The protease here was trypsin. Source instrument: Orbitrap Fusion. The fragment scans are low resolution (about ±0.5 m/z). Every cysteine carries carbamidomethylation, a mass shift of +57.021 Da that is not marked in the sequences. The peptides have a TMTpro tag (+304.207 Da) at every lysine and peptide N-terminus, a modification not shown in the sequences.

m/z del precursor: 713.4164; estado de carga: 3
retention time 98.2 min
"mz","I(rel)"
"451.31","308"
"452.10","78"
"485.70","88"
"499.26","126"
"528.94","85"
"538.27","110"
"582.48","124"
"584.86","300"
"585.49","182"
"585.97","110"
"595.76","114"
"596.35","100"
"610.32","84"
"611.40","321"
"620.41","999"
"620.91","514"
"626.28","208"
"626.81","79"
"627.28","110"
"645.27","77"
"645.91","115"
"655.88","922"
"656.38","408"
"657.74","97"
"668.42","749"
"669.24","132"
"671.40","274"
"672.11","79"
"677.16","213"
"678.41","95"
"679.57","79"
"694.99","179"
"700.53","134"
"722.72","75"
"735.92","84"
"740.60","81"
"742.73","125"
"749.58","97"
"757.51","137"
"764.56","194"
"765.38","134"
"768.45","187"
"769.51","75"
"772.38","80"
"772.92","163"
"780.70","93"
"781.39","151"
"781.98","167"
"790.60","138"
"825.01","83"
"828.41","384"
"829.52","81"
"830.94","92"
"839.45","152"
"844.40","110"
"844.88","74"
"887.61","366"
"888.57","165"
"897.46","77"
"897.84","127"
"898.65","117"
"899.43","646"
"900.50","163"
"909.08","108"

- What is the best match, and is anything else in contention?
  VSLVLAPALAACGCK 99%

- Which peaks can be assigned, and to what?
  y1 = 451.31; y2 = 611.40; y3 = 668.42; y4 = 828.41; y5 = 899.43; y9^2 = 626.28; b6 = 887.61; b9^2 = 584.86; b10^2 = 620.41; b11^2 = 655.88; b12^2 = 735.92; b13^2 = 764.56; y3+i = 669.24; y4+i = 829.52; b6+i = 888.57; y5+i = 900.50

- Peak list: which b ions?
  b6, b9, b10, b11, b12 and b13.